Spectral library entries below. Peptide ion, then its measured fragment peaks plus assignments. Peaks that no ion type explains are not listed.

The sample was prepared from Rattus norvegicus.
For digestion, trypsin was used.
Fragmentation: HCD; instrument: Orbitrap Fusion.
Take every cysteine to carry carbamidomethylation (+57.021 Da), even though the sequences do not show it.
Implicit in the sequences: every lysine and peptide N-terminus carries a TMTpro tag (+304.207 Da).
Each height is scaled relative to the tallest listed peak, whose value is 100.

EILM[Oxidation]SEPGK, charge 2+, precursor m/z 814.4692
305.21/45 whole tag
406.26/20 a(1)
434.26/60 b(1)
451.32/51 y(1)
508.34/7 y(2)
519.35/20 a(2)
547.34/39 b(2)
605.39/100 y(3)
632.43/8 a(3)
660.43/35 b(3)
734.44/9 y(4)
743.46/11 b(4)-CH4SO
779.46/15 a(4)
782.46/7 p-CH4SO(2+)
807.46/8 b(4)
821.47/14 y(5)
904.50/8 y(6)-CH4SO
959.54/13 b(6)-CH4SO
Est. probability: 0.90

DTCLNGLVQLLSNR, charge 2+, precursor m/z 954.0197
158.09/14 y(1)-NH3
175.12/77 y(1)
272.14/17 y(2)-NH3
289.16/14 y(2)
305.21/29 whole tag
341.22/16 int LVQ
359.17/15 y(3)-NH3
376.19/35 y(3)
420.24/100 b(1)
489.28/25 y(4)
521.29/29 b(2)
602.36/17 y(5)
653.32/17 a(3)
681.32/35 b(3)
730.42/17 y(6)
794.40/20 b(4)
908.45/16 b(5)
945.52/28 p-NH3(2+)
965.47/30 b(6)
966.47/31 b(6) isotope
999.59/20 y(9)
1078.55/28 b(7)
1113.64/14 y(10)
1177.62/16 b(8)
1178.62/21 b(8) isotope
1487.80/27 y(13)
Est. probability: 0.99

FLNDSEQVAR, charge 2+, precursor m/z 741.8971
158.09/11 y(1)-NH3
175.12/46 y(1)
229.13/6 y(2)-NH3
246.16/11 y(2)
305.21/40 whole tag
328.20/5 y(3)-NH3
345.14/5 int SEQ
345.22/7 y(3)
424.29/12 a(1)
452.28/29 b(1)
456.26/5 y(4)-NH3
473.28/26 y(4)
565.37/18 b(2)
679.41/6 b(3)
689.36/100 y(6)
794.44/25 b(4)
804.38/7 y(7)
881.47/6 b(5)
918.43/14 y(8)
1010.51/15 b(6)
1031.51/16 y(9)
1138.57/11 b(7)
Est. probability: 0.99

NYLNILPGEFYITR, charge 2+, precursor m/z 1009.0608
120.08/14 imm. F
136.08/30 imm. Y
175.12/72 y(1)
259.14/10 y(2)-NH3
276.17/10 y(2)
284.12/36 int PGE
305.21/52 whole tag
311.14/11 int FY
391.20/10 int YLN
391.26/14 a(1)
419.26/78 b(1)
431.19/24 int PGEF
554.33/39 a(2)
582.32/56 b(2)
594.26/19 int PGEFY
667.41/12 a(3)
695.40/38 b(3)
699.38/39 y(5)
707.34/15 int PGEFYI
809.45/95 b(4)
894.54/11 a(5)
922.53/52 b(5)
965.47/16 y(8)-NH3
982.50/100 y(8)
1000.54/12 p-NH3(2+)
1035.62/38 b(6)
1095.58/50 y(9)
1208.67/16 y(10)
1322.71/26 y(11)
1435.79/24 y(12)
1598.86/11 y(13)
Est. probability: 0.99